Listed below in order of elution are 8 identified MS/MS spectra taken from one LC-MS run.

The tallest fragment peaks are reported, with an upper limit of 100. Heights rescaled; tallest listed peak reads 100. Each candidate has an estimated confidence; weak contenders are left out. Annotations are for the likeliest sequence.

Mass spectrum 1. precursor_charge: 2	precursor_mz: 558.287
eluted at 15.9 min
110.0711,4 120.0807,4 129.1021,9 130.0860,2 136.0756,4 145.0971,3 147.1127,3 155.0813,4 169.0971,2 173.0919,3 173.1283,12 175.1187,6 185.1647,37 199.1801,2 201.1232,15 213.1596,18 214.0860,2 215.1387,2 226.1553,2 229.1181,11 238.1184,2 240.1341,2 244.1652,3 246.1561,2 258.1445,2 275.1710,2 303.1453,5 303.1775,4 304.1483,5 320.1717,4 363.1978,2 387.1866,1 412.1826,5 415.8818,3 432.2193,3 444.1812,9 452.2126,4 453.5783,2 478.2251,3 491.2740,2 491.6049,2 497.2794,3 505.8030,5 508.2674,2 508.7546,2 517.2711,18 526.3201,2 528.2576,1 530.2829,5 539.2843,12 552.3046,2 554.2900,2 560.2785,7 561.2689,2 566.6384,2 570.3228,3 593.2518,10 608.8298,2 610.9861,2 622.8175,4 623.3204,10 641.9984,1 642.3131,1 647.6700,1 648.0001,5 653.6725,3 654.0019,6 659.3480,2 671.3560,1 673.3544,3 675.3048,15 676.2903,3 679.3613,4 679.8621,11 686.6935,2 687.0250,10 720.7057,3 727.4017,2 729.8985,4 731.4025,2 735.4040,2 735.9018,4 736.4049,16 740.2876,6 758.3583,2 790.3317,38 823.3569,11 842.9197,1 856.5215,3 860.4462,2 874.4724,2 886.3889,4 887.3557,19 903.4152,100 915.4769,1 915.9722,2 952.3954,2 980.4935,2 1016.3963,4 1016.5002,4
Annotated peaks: 175.1187 y_1, 185.1647 a_2, 213.1596 b_2, 303.1775 y_2, 432.2193 y_3, 452.2126 y_7++, 508.7546 y_8++, 675.3048 y_5, 790.3317 y_6, 886.3889 y_7-NH3, 903.4152 y_7, 1016.5002 y_8
Shortlist: {"VILDNEEQR": "99%"}
Molecular formula: C46H78N14O18
Calculated mass: 1114.5619 Da
Backbone bonds with an ion: 7 of 8
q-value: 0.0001
From protein: E3 ubiquitin-protein ligase TRIM22 (TRIM22, Q8IYM9)
Species: Homo sapiens

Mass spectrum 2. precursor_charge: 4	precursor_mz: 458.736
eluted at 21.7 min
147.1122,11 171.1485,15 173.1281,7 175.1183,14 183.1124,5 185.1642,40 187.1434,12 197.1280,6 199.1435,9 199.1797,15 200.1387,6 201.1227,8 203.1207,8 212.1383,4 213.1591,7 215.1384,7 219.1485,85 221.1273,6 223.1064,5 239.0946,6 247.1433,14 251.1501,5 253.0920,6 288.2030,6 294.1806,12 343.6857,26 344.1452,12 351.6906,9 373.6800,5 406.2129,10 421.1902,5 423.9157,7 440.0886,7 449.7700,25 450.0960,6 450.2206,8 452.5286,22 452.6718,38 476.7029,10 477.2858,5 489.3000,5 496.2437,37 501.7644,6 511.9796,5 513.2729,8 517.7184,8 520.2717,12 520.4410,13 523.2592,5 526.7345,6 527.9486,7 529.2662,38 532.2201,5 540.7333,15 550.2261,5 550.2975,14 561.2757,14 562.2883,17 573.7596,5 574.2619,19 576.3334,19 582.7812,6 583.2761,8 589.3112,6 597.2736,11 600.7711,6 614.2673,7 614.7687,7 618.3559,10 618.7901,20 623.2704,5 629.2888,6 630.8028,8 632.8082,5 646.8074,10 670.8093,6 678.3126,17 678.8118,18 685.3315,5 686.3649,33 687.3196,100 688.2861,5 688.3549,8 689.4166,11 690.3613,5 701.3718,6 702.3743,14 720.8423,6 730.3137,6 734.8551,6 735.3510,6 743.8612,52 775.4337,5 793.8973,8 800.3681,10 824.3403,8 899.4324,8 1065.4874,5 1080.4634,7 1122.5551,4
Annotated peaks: 147.1122 y_1, 219.1485 a_2, 247.1433 b_2, 294.1806 y_2, 496.2437 y_11+++, 529.2662 y_12+++, 550.2261 int(DRYD), 550.2975 y_4, 561.2757 y_8++, 562.2883 y_13+++, 618.7901 y_9++, 632.8082 b_10-H2O++, 678.3126 y_10-H2O++, 678.8118 y_10-NH3++, 687.3196 y_10++, 734.8551 y_11-H2O++, 735.3510 y_11-NH3++, 743.8612 y_11++
Shortlist: {"FVVIHDRYDHQQFK": "99%"}
Molecular formula: C85H122N24O22
Calculated mass: 1830.9166 Da
Backbone bonds with an ion: 9 of 13
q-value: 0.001
From protein: DNA methyltransferase 1-associated protein 1 (DMAP1, Q9NPF5)
Species: Homo sapiens

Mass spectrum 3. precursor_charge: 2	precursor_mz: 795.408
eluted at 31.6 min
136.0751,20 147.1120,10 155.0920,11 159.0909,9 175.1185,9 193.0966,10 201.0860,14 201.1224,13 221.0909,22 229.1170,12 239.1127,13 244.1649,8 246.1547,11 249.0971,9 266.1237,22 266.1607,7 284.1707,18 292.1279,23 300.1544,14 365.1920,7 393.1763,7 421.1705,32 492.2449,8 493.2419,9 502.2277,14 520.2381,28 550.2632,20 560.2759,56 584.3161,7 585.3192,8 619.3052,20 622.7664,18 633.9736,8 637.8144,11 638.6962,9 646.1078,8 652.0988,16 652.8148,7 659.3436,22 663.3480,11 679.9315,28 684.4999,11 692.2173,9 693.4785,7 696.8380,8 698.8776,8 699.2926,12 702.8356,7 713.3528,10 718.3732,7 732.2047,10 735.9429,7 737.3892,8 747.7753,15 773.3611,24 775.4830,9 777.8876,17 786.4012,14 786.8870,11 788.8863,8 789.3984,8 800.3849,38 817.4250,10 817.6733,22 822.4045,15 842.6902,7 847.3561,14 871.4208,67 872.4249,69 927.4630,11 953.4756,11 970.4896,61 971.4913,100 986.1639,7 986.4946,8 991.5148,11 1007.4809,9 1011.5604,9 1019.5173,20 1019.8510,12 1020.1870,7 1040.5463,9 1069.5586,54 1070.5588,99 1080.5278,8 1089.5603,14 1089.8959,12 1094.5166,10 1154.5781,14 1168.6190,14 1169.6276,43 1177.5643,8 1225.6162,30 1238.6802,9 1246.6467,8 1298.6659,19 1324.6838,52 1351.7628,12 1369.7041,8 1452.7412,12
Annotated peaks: 136.0751 imm Y, 147.1120 y_1, 249.0971 b_2-NH3, 266.1237 b_2, 365.1920 b_3, 493.2419 y_4, 550.2632 y_5, 663.3480 y_6, 713.3528 b_13-H2O++, 786.4012 parent-H2O++, 786.8870 parent-NH3++, 927.4630 b_8, 991.5148 y_9, 1040.5463 b_9, 1154.5781 y_10, 1225.6162 y_11, 1324.6838 y_12, 1452.7412 y_13
Shortlist: {"HQVAYNTLIGSC[Carbamidomethyl]VK": "99%"}
Molecular formula: C69H112N20O21S
Calculated mass: 1588.8032 Da
Backbone bonds with an ion: 9 of 13
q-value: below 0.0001
From protein: Mediator of RNA polymerase II transcription subunit 1 (MED1, Q15648)
Species: Homo sapiens
Probably co-isolated: GYAEVVVASENSVHK [z=2] - 221.0909 b_2, 284.1707 y_2, 292.1279 b_3, 421.1705 b_4, 520.2381 b_5, 584.3161 y_5, 619.3052 b_6, 718.3732 b_7, 800.3849 y_7, 871.4208 y_8, 970.4896 y_9, 1069.5586 y_10, 1168.6190 y_11

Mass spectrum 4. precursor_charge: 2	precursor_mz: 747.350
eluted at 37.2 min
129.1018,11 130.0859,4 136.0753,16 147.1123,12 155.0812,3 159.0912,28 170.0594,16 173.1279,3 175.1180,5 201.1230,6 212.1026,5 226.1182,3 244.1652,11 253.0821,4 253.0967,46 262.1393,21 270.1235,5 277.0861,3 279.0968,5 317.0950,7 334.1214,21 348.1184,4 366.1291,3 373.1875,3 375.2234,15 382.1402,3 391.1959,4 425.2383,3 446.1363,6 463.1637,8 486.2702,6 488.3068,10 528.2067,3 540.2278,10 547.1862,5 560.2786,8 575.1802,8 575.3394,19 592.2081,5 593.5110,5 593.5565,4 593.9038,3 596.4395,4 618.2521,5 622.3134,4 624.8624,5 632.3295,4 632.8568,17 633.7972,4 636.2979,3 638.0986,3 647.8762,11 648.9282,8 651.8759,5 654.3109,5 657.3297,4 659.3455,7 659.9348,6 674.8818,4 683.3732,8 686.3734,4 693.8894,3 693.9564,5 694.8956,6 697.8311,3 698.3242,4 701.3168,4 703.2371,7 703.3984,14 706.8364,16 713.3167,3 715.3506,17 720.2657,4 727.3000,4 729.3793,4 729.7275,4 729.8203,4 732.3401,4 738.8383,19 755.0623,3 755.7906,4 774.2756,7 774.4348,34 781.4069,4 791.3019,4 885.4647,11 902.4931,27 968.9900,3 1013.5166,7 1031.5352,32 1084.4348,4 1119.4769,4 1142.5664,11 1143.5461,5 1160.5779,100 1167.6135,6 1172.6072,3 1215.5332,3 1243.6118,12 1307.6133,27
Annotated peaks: 129.1018 y_1-H2O, 130.0859 y_1-NH3, 147.1123 y_1, 159.0912 imm W, 173.1279 int(SL-CO), 201.1230 int(SL), 262.1393 y_2, 270.1235 b_2-CH4SO, 277.0861 int(M[Oxidation]E), 334.1214 b_2, 375.2234 y_3, 463.1637 b_3, 488.3068 y_4, 528.2067 b_4-CH4SO, 575.3394 y_5, 592.2081 b_4, 622.3134 y_11-CH4SO++, 654.3109 y_11++, 686.3734 y_6-NH3, 703.2371 b_5-NH3, 703.3984 y_6, 715.3506 parent-CH4SO++, 720.2657 b_5, 727.3000 b_6-CH4SO, 738.8383 parent-NH3++, 774.2756 b_6-NH3, 774.4348 y_7, 791.3019 b_6, 885.4647 y_8-NH3, 902.4931 y_8, 1013.5166 y_9-H2O, 1031.5352 y_9, 1119.4769 b_9, 1142.5664 y_10-H2O, 1143.5461 y_10-NH3, 1160.5779 y_10, 1215.5332 b_10-NH3, 1243.6118 y_11-CH4SO, 1307.6133 y_11
Shortlist: {"WM[Oxidation]EEQAQSLIDK": "99%"}
Molecular formula: C64H100N16O23S
Calculated mass: 1492.6868 Da
Backbone bonds with an ion: 11 of 11
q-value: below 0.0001
From protein: U1 small nuclear ribonucleoprotein C (SNRPC, P09234)
Species: Homo sapiens

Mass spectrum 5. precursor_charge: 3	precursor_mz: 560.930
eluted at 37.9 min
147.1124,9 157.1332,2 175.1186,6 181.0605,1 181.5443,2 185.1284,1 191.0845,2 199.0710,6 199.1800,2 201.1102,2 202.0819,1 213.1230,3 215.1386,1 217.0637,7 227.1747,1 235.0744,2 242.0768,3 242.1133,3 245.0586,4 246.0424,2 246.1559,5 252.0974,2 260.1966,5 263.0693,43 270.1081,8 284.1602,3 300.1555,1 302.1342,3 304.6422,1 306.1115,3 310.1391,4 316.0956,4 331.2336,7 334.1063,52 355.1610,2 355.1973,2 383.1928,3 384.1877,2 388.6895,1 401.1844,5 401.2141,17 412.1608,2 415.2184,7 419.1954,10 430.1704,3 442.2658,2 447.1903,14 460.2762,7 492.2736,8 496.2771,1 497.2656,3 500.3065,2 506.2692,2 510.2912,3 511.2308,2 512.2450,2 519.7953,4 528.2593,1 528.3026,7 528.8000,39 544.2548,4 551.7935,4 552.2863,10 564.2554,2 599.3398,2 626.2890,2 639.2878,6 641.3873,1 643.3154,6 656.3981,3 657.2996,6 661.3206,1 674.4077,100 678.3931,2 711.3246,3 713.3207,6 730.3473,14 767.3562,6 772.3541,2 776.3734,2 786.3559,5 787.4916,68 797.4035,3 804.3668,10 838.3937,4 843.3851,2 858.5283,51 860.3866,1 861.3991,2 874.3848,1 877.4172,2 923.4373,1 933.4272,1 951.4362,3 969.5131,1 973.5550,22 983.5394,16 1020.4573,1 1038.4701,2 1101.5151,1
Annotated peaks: 175.1186 y_1, 201.1102 y_3++, 384.1877 y_3-NH3, 401.2141 y_3, 412.1608 b_3-H2O, 430.1704 b_3, 511.2308 b_4-H2O, 512.2450 y_4-NH3, 626.2890 y_5-NH3, 639.2878 b_5-H2O, 643.3154 y_5, 657.2996 b_5, 713.3207 y_6-NH3, 730.3473 y_6, 776.3734 y_12++, 786.3559 b_6-H2O, 804.3668 b_6, 860.3866 y_7-NH3, 877.4172 y_7, 923.4373 a_7, 933.4272 b_7-H2O, 951.4362 b_7, 1020.4573 b_8-H2O, 1038.4701 b_8
Shortlist: {"EYHVQFFSNQPER": "90%"}
Molecular formula: C76H105N21O23
Calculated mass: 1679.7692 Da
Backbone bonds with an ion: 8 of 12
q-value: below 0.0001
From protein: Histone-lysine N-methyltransferase NSD3 (NSD3, Q9BZ95)
Species: Homo sapiens
Probably co-isolated: M[Oxidation]DAILTEAIK [z=2] - 147.1124 y_1, 260.1966 y_2, 263.0693 b_2, 331.2336 y_3, 334.1063 b_3, 447.1903 b_4, 460.2762 y_4, 661.3206 b_6, 674.4077 y_6, 787.4916 y_7, 858.5283 y_8, 861.3991 b_8, 973.5550 y_9

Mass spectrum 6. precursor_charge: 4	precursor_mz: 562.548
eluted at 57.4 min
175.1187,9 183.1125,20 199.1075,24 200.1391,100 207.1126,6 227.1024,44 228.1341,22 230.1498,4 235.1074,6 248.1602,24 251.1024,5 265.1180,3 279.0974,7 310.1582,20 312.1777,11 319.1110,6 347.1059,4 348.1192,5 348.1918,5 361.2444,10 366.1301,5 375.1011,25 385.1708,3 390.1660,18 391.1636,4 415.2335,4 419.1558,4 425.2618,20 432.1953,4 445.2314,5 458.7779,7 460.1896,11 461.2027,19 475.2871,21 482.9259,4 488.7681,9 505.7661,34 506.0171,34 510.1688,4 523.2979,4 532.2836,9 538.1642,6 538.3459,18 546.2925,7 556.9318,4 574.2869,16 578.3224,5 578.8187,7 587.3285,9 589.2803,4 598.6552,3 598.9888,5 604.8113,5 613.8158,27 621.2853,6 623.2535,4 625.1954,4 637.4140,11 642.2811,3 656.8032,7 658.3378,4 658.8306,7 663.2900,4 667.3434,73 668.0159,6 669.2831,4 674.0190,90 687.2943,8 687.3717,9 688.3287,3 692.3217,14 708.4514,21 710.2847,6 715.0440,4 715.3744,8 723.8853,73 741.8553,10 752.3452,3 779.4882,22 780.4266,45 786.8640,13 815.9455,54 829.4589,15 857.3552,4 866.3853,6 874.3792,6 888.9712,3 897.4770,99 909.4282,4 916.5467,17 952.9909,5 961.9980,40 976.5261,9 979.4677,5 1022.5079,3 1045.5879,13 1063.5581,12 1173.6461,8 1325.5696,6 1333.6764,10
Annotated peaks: 175.1187 y_1, 199.1075 int(PE-CO), 200.1391 a_2, 207.1126 int(YA-CO), 227.1024 int(PE), 228.1341 b_2, 235.1074 int(YA), 312.1777 y_2, 348.1918 int(YAL), 390.1660 int(PEY), 425.2618 y_3, 445.2314 y_11+++, 458.7779 y_8++, 461.2027 int(PEYA), 482.9259 y_12+++, 505.7661 y_17++++, 506.0171 y_17++++ M+1, 523.2979 y_9++, 538.3459 y_4, 574.2869 int(PEYAL), 578.3224 y_10-H2O++, 578.8187 y_10-NH3++, 587.3285 y_10++, 598.6552 y_15+++, 598.9888 y_15+++ M+1, 637.4140 y_5, 658.3378 y_11-H2O++, 658.8306 y_11-NH3++, 667.3434 y_11++, 674.0190 y_17+++, 687.3717 int(PEYALL), 688.3287 b_6, 708.4514 y_6, 715.3744 y_12-NH3++, 723.8853 y_12++, 779.4882 y_7, 780.4266 y_13++, 815.9455 y_14++, 888.9712 y_15-NH3++, 897.4770 y_15++, 916.5467 y_8, 952.9909 y_16-H2O++, 961.9980 y_16++, 1045.5879 y_9, 1173.6461 y_10, 1333.6764 y_11
Shortlist: {"NLPEYALLC[Carbamidomethyl]QEHAAVLLHR": "99%"}
Molecular formula: C100H159N29O28S
Calculated mass: 2246.1630 Da
Backbone bonds with an ion: 17 of 18
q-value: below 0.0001
From protein: Integrator complex subunit 1 (INTS1, Q8N201)
Species: Homo sapiens

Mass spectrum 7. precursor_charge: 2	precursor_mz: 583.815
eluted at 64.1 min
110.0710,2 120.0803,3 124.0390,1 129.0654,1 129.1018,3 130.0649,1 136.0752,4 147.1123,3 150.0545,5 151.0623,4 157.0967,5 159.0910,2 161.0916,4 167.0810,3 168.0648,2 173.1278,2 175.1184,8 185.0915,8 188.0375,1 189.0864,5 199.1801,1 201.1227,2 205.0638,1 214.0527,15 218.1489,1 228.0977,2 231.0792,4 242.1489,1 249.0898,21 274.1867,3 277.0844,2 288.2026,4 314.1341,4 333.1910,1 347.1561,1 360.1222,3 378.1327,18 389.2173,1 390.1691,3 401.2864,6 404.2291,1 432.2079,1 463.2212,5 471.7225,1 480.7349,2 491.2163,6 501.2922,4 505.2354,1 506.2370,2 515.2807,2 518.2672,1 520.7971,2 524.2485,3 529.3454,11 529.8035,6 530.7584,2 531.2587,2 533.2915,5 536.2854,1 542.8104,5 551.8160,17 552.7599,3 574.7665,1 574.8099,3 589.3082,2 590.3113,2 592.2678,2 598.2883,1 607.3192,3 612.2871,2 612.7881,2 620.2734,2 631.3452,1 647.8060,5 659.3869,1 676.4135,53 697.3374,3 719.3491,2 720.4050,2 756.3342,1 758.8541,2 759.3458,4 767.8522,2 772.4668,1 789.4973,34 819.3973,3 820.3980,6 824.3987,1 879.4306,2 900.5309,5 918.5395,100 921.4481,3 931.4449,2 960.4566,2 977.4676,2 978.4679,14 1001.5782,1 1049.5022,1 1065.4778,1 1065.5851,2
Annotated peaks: 120.0803 imm F, 175.1184 y_1, 185.0915 b_2-CH4SO, 231.0792 b_2-H2O, 242.1489 int(QL), 249.0898 b_2, 277.0844 int(M[Oxidation]E), 288.2026 y_2, 314.1341 b_3-CH4SO, 360.1222 b_3-H2O, 378.1327 b_3, 389.2173 int(IFQ), 390.1691 int(M[Oxidation]EI), 401.2864 y_3, 463.2212 a_4, 491.2163 b_4, 501.2922 y_8-CH4SO++, 529.3454 y_4, 533.2915 y_8++, 551.8160 parent-CH4SO++, 574.8099 parent-H2O++, 620.2734 b_5-H2O, 659.3869 y_5-NH3, 676.4135 y_5, 772.4668 y_6-NH3, 789.4973 y_6, 879.4306 b_7, 900.5309 y_7-H2O, 918.5395 y_7, 1001.5782 y_8-CH4SO
Shortlist: {"TM[Oxidation]EIFQLLR": "99%"}
Molecular formula: C52H87N13O15S
Calculated mass: 1165.6165 Da
Backbone bonds with an ion: 8 of 8
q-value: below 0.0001
From protein: Mediator of RNA polymerase II transcription subunit 30 (MED30, Q96HR3)
Species: Homo sapiens

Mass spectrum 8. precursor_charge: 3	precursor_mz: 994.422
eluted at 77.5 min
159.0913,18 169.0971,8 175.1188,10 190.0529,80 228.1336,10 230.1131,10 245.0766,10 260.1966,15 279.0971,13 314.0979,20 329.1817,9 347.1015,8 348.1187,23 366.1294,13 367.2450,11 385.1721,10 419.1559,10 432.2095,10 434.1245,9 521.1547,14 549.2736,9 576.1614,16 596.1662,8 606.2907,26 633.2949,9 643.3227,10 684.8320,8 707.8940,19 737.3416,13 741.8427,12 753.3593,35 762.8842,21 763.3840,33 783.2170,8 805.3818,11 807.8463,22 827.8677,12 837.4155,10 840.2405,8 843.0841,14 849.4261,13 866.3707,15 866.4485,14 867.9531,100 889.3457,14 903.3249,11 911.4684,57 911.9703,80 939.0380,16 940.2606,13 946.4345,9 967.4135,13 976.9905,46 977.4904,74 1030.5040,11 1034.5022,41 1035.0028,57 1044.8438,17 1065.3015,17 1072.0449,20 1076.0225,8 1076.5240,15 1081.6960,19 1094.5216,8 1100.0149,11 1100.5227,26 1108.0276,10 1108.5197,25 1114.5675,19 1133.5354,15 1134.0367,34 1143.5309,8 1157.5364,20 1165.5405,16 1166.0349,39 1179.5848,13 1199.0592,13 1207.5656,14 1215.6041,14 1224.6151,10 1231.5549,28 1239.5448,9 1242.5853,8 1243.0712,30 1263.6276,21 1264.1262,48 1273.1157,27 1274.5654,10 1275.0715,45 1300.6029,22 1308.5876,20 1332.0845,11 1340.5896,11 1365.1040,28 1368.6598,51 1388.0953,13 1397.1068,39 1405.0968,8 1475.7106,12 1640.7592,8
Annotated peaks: 190.0529 b_1, 260.1966 y_2, 347.1015 int(GC[Carbamidomethyl]E), 367.2450 int(PLR), 434.1245 b_3, 521.1547 b_4, 549.2736 y_4, 606.2907 y_5, 684.8320 y_11++, 753.3593 y_6, 762.8842 y_12++, 763.3840 y_12++ M+1, 783.2170 b_6, 866.4485 y_7, 867.9531 y_14++, 911.4684 y_15++, 911.9703 y_15++ M+1, 976.9905 y_16++, 977.4904 y_16++ M+1, 1034.5022 y_17++, 1035.0028 y_17++ M+1, 1100.0149 y_18++, 1100.5227 y_18++ M+1, 1157.5364 y_19++, 1274.5654 y_21++, 1332.0845 y_22++, 1368.6598 y_11, 1388.0953 y_23-NH3++
Shortlist: {"[Acetyl]-M[Oxidation]EDSM[Oxidation]DMDMSPLRPQNYLFGC[Carbamidomethyl]ELK": "95%"}
Molecular formula: C124H193N31O44S5
Calculated mass: 2980.2421 Da
Backbone bonds with an ion: 17 of 23
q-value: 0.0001
From protein: Nucleophosmin (NPM1, P06748)
Species: Homo sapiens

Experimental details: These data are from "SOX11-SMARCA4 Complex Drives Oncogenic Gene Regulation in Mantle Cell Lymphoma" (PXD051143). The sample was taken from Homo sapiens. Sample details: strain: JVM2; material: nuclear protein extract; genotype: BioID2-SOX11 fusion; treatment: doxycycline 0.1 ug/mL and biotin 50 uM; time: 24 h; extract: streptavidin pull-down of biotinylated proteins. The peptides result from digestion with trypsin. Spectra from Orbitrap Fusion Lumos, fragmentation method HCD.